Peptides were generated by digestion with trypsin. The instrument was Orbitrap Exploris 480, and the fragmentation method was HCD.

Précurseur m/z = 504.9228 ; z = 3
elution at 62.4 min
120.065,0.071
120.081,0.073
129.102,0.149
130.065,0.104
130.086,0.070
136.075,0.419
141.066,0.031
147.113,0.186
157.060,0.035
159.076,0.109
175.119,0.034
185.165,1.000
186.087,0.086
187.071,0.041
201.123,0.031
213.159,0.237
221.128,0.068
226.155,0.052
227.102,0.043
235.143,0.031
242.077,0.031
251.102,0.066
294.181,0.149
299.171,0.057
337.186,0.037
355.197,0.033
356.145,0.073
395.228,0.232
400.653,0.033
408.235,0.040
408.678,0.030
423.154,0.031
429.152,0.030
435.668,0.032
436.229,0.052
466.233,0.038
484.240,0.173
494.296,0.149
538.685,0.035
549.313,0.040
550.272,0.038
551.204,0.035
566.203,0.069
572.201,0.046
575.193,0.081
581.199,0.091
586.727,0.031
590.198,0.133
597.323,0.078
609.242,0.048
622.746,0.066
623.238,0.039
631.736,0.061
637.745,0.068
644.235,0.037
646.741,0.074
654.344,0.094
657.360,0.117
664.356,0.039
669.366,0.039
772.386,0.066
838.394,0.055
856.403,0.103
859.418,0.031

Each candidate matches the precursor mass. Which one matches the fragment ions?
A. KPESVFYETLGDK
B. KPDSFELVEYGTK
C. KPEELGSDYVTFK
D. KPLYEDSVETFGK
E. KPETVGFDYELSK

C
How many b and y ions does each candidate match? 3 for A, 2 for B, 13 for C, 2 for D and 3 for E.

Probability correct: 0.99
Annotation: 136.08 (Y immonium), 395.23 (y3), 147.11 (y1), 484.24 (b4), 294.18 (y2), 129.10 (y1-H2O), 494.30 (y4), 657.36 (y5), 856.40 (b8), 654.34 (b6), 597.32 (b5), 120.08 (F immonium), 356.15 (internal-PEE), 130.09 (y1-NH3), 772.39 (y6), 838.39 (b8-H2O), 226.16 (b2), 466.23 (b4-H2O), 337.19 (b3-H2O), 355.20 (b3), 859.42 (y7)